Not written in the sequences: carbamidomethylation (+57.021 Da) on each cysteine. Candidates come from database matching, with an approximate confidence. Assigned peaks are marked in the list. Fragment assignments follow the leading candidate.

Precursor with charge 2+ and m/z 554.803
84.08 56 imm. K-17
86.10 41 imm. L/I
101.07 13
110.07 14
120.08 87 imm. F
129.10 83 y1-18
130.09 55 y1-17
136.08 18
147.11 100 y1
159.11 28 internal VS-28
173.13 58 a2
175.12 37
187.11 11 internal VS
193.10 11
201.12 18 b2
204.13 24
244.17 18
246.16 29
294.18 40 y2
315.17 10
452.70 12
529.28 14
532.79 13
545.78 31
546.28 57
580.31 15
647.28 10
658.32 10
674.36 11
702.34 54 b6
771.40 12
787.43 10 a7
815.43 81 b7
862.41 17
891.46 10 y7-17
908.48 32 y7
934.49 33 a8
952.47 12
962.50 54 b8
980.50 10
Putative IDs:
1. TVSREELFK, 98%
Mods: none
Elemental formula: C49H81N13O16
Monoisotopic mass: 1107.5924 Da
Cleavages seen: 4 of 8
Measured neutral mass: 1107.591 Da
Residues the ladder does not order: T1-V2, S3-E6

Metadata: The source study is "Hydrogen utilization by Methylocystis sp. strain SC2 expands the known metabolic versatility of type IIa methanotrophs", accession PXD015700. The biological source of the sample is Methylocystis hydrogenophila. Sample conditions: strain: SC2; material: cells. enzyme=trypsin. Data acquired on Q Exactive.